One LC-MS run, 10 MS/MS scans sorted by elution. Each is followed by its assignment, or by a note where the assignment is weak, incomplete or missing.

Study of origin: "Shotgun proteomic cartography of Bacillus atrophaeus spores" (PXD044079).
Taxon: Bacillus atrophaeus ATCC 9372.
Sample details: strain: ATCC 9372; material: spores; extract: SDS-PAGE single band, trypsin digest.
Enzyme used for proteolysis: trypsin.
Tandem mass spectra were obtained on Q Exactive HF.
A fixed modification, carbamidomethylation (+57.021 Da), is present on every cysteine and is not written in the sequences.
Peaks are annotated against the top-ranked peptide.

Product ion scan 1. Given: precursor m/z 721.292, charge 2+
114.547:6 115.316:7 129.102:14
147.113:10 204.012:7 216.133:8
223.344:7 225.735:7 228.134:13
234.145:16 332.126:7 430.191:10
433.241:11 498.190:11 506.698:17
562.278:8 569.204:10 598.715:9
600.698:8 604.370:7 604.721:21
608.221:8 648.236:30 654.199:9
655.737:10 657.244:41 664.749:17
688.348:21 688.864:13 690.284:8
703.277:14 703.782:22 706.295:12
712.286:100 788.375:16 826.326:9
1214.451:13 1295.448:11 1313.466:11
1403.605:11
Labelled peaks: parent-18^2 = 712.286; y13^2 = 664.749; y10^2 = 506.698; y8 = 788.375; y2 = 234.145; y1-18 = 129.102; b2 = 228.134; y12 = 1214.451; b13 = 1295.448; y5 = 433.241; y10-17^2 = 498.190; b4 = 430.191; y1 = 147.113; y13-18^2 = 655.737; y12-18^2 = 598.715; b6 = 654.199; y2-18 = 216.133; y6 = 562.278
Call: INSDGEPEEGAASK, carrying a calcium ion in place of two protons (+37.947 Da) at an undetermined site
Estimated confidence: 0.90
Source protein: Oligopeptide ABC transporter (Binding lipoprotein) (BATR1942_03350, A0ABM5LUU7) | Organism: Bacillus atrophaeus | Neutral mass: 1440.569 Da

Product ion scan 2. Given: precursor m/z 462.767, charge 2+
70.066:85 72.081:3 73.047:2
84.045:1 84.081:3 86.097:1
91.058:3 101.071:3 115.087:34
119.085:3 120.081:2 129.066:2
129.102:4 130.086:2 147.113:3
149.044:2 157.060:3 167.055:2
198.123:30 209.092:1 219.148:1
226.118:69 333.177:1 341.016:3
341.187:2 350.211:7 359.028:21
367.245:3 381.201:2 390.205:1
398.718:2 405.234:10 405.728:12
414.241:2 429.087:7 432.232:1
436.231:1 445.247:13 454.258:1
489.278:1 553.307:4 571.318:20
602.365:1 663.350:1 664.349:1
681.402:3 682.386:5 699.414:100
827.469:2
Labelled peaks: y6 = 699.414; imm P = 70.066; b2 = 226.118; a2 = 198.123; y7-17^2 = 405.728; y7-18^2 = 405.234; y6^2 = 350.211; y6-17 = 682.386; y1-18 = 129.102; int. PIRGE = 553.307; y1 = 147.113; imm K-17 = 84.081; y6-18 = 681.402; int. PIR = 367.245; imm Q = 101.071; y7 = 827.469; y1-17 = 130.086; b7-17^2 = 381.201; y7^2 = 414.241; y5 = 602.365; imm E-18 = 84.045; y4 = 489.278; b2-17 = 209.092; parent-17^2 = 454.258; y3 = 333.177; imm L/I = 86.097
Call: PQPIRGEK
Estimated confidence: 0.99
Elemental formula: C40H69N13O12 | Source protein: Oxalate decarboxylase (BATR1942_14555, A0ABN3ZFJ5) | Organism: Bacillus atrophaeus | Neutral mass: 923.519 Da

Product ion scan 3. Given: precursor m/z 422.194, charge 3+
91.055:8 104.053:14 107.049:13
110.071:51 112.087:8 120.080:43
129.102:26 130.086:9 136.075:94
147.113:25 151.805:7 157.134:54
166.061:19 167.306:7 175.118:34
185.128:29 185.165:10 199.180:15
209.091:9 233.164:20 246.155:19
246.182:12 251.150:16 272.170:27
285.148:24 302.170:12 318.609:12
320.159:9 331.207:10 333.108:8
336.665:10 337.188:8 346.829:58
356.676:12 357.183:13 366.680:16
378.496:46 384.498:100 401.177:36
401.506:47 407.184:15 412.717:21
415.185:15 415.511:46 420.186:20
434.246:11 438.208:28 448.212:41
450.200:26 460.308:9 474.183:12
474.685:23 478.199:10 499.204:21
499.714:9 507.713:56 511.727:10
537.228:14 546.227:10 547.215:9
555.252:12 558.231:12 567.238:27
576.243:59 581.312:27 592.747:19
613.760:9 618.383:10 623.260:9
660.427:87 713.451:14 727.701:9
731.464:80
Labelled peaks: y9^3 = 384.498; y9^2 = 576.243; y8^2 = 507.713; imm H = 110.071; y1 = 175.118; y9-18^2 = 567.238; y7^2 = 450.200; y8-17^2 = 499.204; y2 = 246.155; b2 = 251.150; imm M = 104.053; y5^2 = 320.159; imm R-17 = 112.087
Call: IHDMELLEAR with a calcium ion in place of two protons (+37.947 Da) (unlocalised)
Estimated confidence: 0.90
Source protein: Asparagine--tRNA ligase (asnC, A0ABN3Z9H5) | Organism: Bacillus atrophaeus | Neutral mass: 1263.560 Da

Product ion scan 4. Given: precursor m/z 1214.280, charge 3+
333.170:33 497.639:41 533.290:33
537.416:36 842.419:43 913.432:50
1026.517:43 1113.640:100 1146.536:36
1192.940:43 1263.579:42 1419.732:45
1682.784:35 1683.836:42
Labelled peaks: y11 = 1113.640; b17-18^2 = 913.432; b10 = 1026.517; b8 = 842.419; b23^2 = 1263.579; y5 = 533.290; y3 = 333.170
Call: LTQAFHGSAITDEENKTITYTGM[Oxidation]PSGILLTVEGK as its M+2 isotope
Estimated confidence: 0.55
Other contenders: something else (confidence 0.45)
Neutral mass: 3639.818 Da (M+2 peak)

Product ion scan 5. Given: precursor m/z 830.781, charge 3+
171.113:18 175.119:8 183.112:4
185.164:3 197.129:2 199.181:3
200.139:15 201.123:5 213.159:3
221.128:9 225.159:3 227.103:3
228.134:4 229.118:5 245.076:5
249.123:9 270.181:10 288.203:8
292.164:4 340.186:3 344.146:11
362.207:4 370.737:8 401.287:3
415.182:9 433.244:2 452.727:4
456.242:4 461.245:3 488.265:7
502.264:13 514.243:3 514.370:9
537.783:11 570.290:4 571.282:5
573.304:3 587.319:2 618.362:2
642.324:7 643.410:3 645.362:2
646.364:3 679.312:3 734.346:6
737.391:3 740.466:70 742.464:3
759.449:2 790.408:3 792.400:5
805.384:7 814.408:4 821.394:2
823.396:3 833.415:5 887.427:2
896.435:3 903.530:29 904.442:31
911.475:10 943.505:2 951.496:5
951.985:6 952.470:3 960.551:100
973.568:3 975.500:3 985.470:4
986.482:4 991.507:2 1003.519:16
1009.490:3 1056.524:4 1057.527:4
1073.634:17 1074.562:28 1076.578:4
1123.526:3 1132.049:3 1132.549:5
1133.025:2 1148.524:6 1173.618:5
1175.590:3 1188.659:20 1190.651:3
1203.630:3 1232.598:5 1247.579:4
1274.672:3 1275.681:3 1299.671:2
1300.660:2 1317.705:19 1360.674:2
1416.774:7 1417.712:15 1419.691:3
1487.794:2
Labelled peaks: y8 = 960.551; y6 = 740.466; y7 = 903.530; b11 = 1074.562; y10 = 1188.659; y11 = 1317.705; b2 = 171.113; y9 = 1073.634; b10 = 1003.519; b10^2 = 502.264; b11^2 = 537.783; int. VED = 344.146; b3 = 270.181; int. AVED = 415.182; y4 = 514.370; y6^2 = 370.737; y2 = 288.203; y1 = 175.119; y12 = 1416.774; int. VE-28 = 201.123; int. ED = 245.076; int. VE = 229.118; b12 = 1173.618; int. YK = 292.164; int. VVY = 362.207; b9^2 = 452.727; b11-17 = 1057.527; int. PEL = 340.186; y5 = 643.410; int. PE = 227.103; b8 = 790.408; y3 = 401.287; b4 = 433.244; b6 = 618.362; b9-17 = 887.427; b12^2 = 587.319
Call: AVVYKGN[Deamidated]GNVAVEDIGYPELILR
Estimated confidence: 0.95
Elemental formula: C113H180N28O35 | Source protein: Dehydrogenase (BATR1942_18190, A0ABM5M369) | Organism: Bacillus atrophaeus | Neutral mass: 2489.321 Da

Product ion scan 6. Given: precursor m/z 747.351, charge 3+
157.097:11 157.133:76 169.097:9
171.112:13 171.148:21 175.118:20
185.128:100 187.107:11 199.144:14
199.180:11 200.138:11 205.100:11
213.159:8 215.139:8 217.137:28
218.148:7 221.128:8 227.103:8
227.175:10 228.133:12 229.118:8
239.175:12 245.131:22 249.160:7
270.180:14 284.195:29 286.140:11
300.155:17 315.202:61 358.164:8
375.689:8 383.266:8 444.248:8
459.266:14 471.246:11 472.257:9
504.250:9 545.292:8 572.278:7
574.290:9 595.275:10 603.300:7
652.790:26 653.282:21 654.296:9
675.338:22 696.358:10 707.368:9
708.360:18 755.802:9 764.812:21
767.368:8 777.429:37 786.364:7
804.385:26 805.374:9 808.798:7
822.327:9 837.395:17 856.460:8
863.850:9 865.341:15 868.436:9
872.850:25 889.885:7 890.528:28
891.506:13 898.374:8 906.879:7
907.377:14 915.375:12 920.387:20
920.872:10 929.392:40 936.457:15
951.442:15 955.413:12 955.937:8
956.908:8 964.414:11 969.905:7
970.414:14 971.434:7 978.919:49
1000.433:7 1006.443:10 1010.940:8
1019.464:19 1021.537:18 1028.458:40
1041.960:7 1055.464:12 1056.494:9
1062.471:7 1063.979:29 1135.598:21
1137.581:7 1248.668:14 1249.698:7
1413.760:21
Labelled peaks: b2 = 185.128; a2 = 157.133; y3 = 315.202; y16^2 = 978.919; y17^2 = 1028.458; y15^2 = 929.392; y18^2 = 1063.979; b3 = 284.195; y14^2 = 872.850; int. VV-28 = 171.148; y12^2 = 764.812; y15-18^2 = 920.387; y17-18^2 = 1019.464; y6 = 708.360; y7 = 837.395; y8 = 936.457; int. VV = 199.144; int. AVV = 270.180; y16-17^2 = 970.414; int. AV = 171.112; y18-17^2 = 1055.464; y2-18 = 200.138; y15-17^2 = 920.872; y12-18^2 = 755.802; y14-18^2 = 863.850; y13^2 = 822.327; int. PA = 169.097; int. VE = 229.118; int. VL = 213.159; y5 = 545.292; b4 = 383.266; y4 = 444.248; int. EP = 227.103; int. LT = 215.139; y2 = 218.148; y16-18^2 = 969.905
Call: IAVVLTDYFEDVEYTEPAK with a calcium ion in place of two protons (+37.947 Da) (unlocalised)
Estimated confidence: 0.90
Source protein: YfkM (BATR1942_01500, A0ABM5LTU7) | Organism: Bacillus atrophaeus | Neutral mass: 2239.031 Da

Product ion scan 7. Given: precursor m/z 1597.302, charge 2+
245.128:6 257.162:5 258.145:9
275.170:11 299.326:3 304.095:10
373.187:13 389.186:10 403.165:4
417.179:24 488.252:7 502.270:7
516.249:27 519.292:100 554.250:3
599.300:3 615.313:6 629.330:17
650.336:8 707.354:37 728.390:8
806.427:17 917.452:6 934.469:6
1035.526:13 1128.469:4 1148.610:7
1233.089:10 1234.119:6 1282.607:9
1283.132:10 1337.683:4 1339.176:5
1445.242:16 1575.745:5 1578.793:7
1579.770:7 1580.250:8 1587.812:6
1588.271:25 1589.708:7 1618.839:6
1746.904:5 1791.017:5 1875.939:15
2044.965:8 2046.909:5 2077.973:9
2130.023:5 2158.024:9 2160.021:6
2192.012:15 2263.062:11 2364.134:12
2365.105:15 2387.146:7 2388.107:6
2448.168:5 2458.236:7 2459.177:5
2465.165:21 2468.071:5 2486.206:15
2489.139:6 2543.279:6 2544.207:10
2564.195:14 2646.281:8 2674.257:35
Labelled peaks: y4 = 519.292; y6 = 707.354; b25 = 2674.257; b5 = 516.249; parent-17^2 = 1588.271; b4 = 417.179; y22 = 2465.165; y7 = 806.427; b6 = 629.330; y26^2 = 1445.242; b23 = 2486.206; y16 = 1875.939; y9 = 1035.526; int. PFQ = 373.187; y21 = 2364.134; y2 = 275.170; y20 = 2263.062; y22^2 = 1233.089; b3 = 304.095; a4 = 389.186; y2-17 = 258.145; b7 = 728.390; y5 = 650.336; b19 = 2044.965; a5 = 488.252; y10 = 1148.610; b22 = 2387.146; y4-17 = 502.270; a23 = 2458.236; parent-18^2 = 1587.812; y8-17 = 917.452; y8 = 934.469; int. PF = 245.128; b24 = 2543.279; y22-17 = 2448.168; y24^2 = 1339.176; b15 = 1575.745; y2-18 = 257.162; y15 = 1746.904; b25^2 = 1337.683
Call: GMDIVIVTTANSDEEARELLTQVGMPFQK as its M+1 isotope
Estimated confidence: 0.99
Elemental formula: C137H226N36O47S2 | Source protein: Large ribosomal subunit protein uL5 (rplE, A0ABM5M3M0) | Organism: Bacillus atrophaeus | Neutral mass: 3192.589 Da (M+1 peak)

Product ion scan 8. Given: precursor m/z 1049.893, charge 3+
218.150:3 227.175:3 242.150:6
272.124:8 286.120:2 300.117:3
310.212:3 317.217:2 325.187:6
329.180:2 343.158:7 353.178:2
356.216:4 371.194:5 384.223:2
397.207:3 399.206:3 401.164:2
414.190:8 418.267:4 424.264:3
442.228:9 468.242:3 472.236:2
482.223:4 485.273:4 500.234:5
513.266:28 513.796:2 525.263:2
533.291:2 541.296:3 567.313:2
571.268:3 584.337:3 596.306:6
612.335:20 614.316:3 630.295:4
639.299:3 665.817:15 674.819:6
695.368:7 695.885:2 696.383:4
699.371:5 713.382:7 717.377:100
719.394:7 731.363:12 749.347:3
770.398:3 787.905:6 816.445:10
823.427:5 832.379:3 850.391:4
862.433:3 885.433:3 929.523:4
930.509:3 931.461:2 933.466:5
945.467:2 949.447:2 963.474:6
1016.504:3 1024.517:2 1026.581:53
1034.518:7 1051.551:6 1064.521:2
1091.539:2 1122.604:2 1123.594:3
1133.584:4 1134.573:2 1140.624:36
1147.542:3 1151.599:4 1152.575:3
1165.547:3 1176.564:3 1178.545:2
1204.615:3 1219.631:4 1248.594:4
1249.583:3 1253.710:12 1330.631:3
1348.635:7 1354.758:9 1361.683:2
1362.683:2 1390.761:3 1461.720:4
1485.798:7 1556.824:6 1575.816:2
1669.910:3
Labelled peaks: y7 = 717.377; y10 = 1026.581; y11 = 1140.624; b6 = 513.266; b7 = 612.335; y12 = 1253.710; y8 = 816.445; y13 = 1354.758; b5 = 442.228; int. AAE = 272.124; b8-18 = 695.368; b8 = 713.382; b14 = 1348.635; int. AAEA = 343.158; int. INP = 325.187; b3 = 242.150; b4 = 371.194; int. PSDTV = 500.234; y7-18 = 699.371; b15 = 1461.720; y4 = 418.267; y9 = 929.523; a6 = 485.273; b10 = 885.433; y11-17 = 1123.594; int. LL = 227.175; a7 = 584.337; int. PSDTVA = 571.268; b14-18 = 1330.631; int. PLV = 310.212; y2 = 218.150; b12 = 1176.564; b9 = 770.398; int. PSD = 300.117; y5 = 533.291; y10^2 = 513.796; int. PSDT = 401.164; b4-18 = 353.178; y11-18 = 1122.604; int. TIN = 329.180; y3 = 317.217
Call: VAAEAAVTGDYQTALLAM[Oxidation]TINPLVPSDTVAK as its M+1 isotope
Estimated confidence: 0.90
Elemental formula: C138H228N34O47S | Source protein: 6-phospho-beta-glucosidase (BATR1942_17235, A0ABM5M2X5) | Organism: Bacillus atrophaeus | Neutral mass: 3146.657 Da (M+1 peak)

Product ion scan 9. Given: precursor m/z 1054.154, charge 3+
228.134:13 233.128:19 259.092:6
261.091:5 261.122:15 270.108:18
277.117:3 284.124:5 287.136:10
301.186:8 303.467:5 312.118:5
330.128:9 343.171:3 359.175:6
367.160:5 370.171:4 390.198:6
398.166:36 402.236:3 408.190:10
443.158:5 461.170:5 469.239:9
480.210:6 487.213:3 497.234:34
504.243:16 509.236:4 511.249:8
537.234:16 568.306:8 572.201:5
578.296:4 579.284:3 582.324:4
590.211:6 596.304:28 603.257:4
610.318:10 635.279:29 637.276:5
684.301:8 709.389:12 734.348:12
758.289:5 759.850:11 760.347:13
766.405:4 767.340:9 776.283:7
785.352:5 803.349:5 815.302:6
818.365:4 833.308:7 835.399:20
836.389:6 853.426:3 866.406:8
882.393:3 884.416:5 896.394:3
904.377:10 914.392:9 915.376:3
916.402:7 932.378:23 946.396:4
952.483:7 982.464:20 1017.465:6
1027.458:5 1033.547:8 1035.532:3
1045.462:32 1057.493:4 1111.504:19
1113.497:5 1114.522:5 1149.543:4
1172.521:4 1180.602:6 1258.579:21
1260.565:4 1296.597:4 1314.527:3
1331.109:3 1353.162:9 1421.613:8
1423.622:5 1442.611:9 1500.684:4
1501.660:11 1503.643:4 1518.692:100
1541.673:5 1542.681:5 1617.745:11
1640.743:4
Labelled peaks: y12 = 1518.692; int. PGDQ = 398.166; int. PGDQV = 497.234; b9 = 1045.462; y5 = 635.279; int. PGDQVV = 596.304; b8 = 932.378; y10 = 1258.579; y8 = 982.464; y7 = 835.399; y9 = 1111.504; int. PY-28 = 233.128; int. PGD = 270.108; int. PYFE = 537.234; y4 = 504.243; int. PY = 261.122; y12^2 M+1 = 760.347; int. QV = 228.134; y6 = 734.348; y12-17 = 1501.660; y12^2 = 759.850; y13 = 1617.745; int. PYF = 408.190; b3 = 330.128; b13 = 1442.611; y11 = 1421.613; int. PYFEF = 684.301; b6 = 776.283; b7 = 833.308; b7-18 = 815.302; a9 = 1017.465; b2 = 259.092; y3 = 390.198; b5 = 590.211; b4 = 461.170; b14 M+1 = 1542.681; int. ME = 261.091; b9-18 = 1027.458; b6-18 = 758.289; b4-18 = 443.158; int. PYFEFT = 785.352; b5-18 = 572.201; b3-18 = 312.118; b14 = 1541.673; y7-17 = 818.365; b15 = 1640.743; y12-18 = 1500.684; y18^2 = 1057.493; y4-17 = 487.213; int. FE = 277.117
Call: EEAMEWGVLPGDQVVPYFEFTVMNNEK as its M+2 isotope
Estimated confidence: 0.98
Elemental formula: C143H208N32O45S2 | Source protein: YsdC (BATR1942_12190, A0ABN3ZCD1) | Organism: Bacillus atrophaeus | Neutral mass: 3159.440 Da (M+2 peak)

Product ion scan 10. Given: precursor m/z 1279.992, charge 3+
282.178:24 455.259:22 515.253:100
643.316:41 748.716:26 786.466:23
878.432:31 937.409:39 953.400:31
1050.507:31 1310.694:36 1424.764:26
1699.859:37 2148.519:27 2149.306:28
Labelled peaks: y4 = 515.253; y5 = 643.316; b13 = 1310.694; y7 = 953.400
Call: INSPLFPNTVAGVIFEPLAFTAVADGQIYM[Oxidation]QPNER as its M+2 isotope
Estimated confidence: 0.30
Other contenders: INSPLFPNTVAGVIFEP[Oxidation]LAFTAVADGQIYMQPNER as its M+2 isotope (confidence 0.20); something else (confidence 0.50)
The site of the modification is ambiguous.
Neutral mass: 3836.954 Da (M+2 peak)